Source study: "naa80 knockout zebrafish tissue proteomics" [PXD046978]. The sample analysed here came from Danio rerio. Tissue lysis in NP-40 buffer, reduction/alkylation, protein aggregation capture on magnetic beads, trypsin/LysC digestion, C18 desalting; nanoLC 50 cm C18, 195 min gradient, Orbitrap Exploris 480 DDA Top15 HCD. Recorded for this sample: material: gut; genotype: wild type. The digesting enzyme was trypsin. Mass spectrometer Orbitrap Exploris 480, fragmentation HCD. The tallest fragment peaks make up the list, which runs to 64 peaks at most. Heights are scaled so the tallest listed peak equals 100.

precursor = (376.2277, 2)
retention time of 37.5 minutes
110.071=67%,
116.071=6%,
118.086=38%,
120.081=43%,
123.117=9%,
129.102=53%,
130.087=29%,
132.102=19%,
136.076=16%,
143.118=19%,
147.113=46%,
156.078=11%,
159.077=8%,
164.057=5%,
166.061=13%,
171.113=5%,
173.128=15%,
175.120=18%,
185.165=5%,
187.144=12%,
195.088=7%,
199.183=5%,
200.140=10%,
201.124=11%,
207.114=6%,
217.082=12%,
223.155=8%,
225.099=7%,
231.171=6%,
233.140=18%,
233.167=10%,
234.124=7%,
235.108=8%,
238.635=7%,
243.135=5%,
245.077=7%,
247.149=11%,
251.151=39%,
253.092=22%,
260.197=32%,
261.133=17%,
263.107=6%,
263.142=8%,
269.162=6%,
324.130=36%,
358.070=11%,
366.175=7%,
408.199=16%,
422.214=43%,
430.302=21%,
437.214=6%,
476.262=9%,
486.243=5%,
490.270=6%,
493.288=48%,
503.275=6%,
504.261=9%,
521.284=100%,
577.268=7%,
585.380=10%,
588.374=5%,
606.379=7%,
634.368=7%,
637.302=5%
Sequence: LHGNVIV [moderate]
Observed mass: 750.441 Da
Fragment assignments: imm(H) 110.071 | y1 118.086 | a2 223.155 | y2 231.171 | b2-H2O 233.140 | b2 251.151 | int HGNV 408.199 | b4 422.214 | a5 493.288 | b5-H2O 503.275 | b5-NH3 504.261 | b5 521.284 | b6 634.368